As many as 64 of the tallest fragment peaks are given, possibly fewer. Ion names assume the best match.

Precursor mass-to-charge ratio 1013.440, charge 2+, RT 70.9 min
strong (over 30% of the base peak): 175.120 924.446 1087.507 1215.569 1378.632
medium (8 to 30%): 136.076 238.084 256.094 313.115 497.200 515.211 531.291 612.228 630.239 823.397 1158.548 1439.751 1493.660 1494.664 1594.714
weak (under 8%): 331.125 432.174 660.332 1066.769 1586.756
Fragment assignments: 175.120 y1, 531.291 y4, 660.332 y5, 823.397 y6, 924.446 y7, 1087.507 y8, 1158.548 y9, 1215.569 y10, 1378.632 y11, 1493.660 y12, 1594.714 y13, 331.125 b4, 432.174 b5, 256.094 b3-H2O, 313.115 b4-H2O, 515.211 b6-H2O, 630.239 b7-H2O, 136.076 imm. Y, 1494.664 y12 M+1
Best match: (ac)-GSSGTTDYGAYTYENLER
Match probability: 99%
Theoretical neutral mass: 2024.8599 Da
Intensity explained: 90%
Taxon: Cajanus cajan
Neutral mass: 2024.865 Da
Residues whose order the peaks leave open: G1-G4, N15-E17

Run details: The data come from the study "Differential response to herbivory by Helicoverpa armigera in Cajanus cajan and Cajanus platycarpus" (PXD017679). Material from Cajanus cajan was analysed. Proteolysis was carried out with trypsin. Instrument: Q Exactive HF.